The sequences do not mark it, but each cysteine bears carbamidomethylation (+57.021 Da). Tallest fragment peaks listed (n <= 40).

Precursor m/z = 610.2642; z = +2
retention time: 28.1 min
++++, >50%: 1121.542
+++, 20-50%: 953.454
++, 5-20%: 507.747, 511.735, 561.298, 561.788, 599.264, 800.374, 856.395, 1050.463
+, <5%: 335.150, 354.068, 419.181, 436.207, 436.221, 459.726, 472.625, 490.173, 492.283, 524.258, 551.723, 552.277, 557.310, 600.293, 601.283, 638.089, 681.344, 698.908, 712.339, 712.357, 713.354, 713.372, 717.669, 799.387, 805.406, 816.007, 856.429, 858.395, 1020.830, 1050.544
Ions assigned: y_2 = 335.150, y_4 = 599.264, y_5 = 712.339, y_6 = 799.387, y_7 = 856.395, y_8 = 953.454, y_9-H3PO4(2+) = 511.735, y_9-H2O(2+) = 551.723, b_5-H2O = 490.173
Call: VS[Phospho]PGSLYTCR (prob. 0.99)
Theoretical neutral mass: 1218.5104 Da; Error: +2.8 ppm; Matched intensity: 30%; Backbone bonds with an ion: 6 of 9; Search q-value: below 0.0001; Species: Homo sapiens; Residues the ladder does not order: V1-S2, Y7-T8, C9-R10

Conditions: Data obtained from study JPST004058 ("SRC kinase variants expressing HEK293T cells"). The analysed material came from Homo sapiens. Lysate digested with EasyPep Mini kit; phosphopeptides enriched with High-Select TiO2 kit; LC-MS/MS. Experimental condition: strain: HEK293T; material: cell lysate; extract: TiO2 phosphopeptide enrichment. Proteins were cut into peptides with trypsin.